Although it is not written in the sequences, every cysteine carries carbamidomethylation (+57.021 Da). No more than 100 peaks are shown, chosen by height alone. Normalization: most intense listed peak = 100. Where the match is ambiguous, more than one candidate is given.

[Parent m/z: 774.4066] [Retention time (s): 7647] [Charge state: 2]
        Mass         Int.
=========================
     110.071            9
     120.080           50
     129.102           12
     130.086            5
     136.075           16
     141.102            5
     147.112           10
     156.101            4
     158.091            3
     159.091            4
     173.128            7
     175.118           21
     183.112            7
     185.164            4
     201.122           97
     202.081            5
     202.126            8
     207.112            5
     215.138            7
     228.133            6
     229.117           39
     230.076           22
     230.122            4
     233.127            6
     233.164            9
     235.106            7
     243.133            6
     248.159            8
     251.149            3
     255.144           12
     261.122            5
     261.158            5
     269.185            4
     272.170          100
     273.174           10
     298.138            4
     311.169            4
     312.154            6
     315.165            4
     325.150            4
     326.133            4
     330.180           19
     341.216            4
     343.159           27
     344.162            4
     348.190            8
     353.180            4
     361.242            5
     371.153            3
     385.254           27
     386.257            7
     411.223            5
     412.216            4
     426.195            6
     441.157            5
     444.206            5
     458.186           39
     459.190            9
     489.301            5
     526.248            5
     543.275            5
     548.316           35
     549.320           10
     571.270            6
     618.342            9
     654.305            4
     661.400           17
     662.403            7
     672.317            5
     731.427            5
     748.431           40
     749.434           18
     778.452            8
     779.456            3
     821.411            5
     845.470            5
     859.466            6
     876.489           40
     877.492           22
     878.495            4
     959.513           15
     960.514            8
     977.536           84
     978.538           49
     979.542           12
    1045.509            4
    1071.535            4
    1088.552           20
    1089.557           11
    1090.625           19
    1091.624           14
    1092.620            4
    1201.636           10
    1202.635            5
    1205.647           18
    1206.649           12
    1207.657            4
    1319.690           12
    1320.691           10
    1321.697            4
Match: DINDLTQSIYIPR
Estimated probability: 99%
Elemental formula: C68H110N18O23
Matched intensity: 72%
Bond coverage: 11 of 12
Protein match: H(+)-transporting two-sector ATPase (ATP6V1A, A0A671TRX5)
Protein positions: 108-120
Neutral mass: 1546.799 Da
Stretches of unproven order: D1-I2
Peak labels: 136.075: imm. Y | 158.091: y(1)-NH3 | 175.118: y(1) | 201.122: a(2) | 202.081: ND-CO internal | 202.126: a(2) M+1 | 215.138: LT internal | 228.133: IN internal | 229.117: b(2) | 230.076: ND internal | 230.122: b(2) M+1 | 255.144: y(2)-NH3 | 272.170: y(2) | 273.174: y(2) M+1 | 315.165: a(3) | 325.150: b(3)-H2O | 326.133: b(3)-NH3 | 343.159: b(3) | 344.162: b(3) M+1 | 385.254: y(3) | 386.257: y(3) M+1 | 441.157: b(4)-NH3 | 444.206: NDLT internal | 458.186: b(4) | 459.190: b(4) M+1 | 543.275: a(5) | 548.316: y(4) | 549.320: y(4) M+1 | 571.270: b(5) | 654.305: b(6)-H2O | 661.400: y(5) | 662.403: y(5) M+1 | 672.317: b(6) | 748.431: y(6) | 749.434: y(6) M+1 | 859.466: y(7)-NH3 | 876.489: y(7) | 877.492: y(7) M+1 | 878.495: y(7) M+2 | 977.536: y(8) | 978.538: y(8) M+1 | 979.542: y(8) M+2 | 1090.625: y(9) | 1091.624: y(9) M+1 | 1092.620: y(9) M+2 | 1205.647: y(10) | 1206.649: y(10) M+1 | 1207.657: y(10) M+2 | 1319.690: y(11) | 1320.691: y(11) M+1 | 1321.697: y(11) M+2

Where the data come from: The sample was taken from Sparus aurata. Sample conditions: material: skin mucus; treatment: hypoxia. Digestion: trypsin. Acquisition instrument: Q Exactive.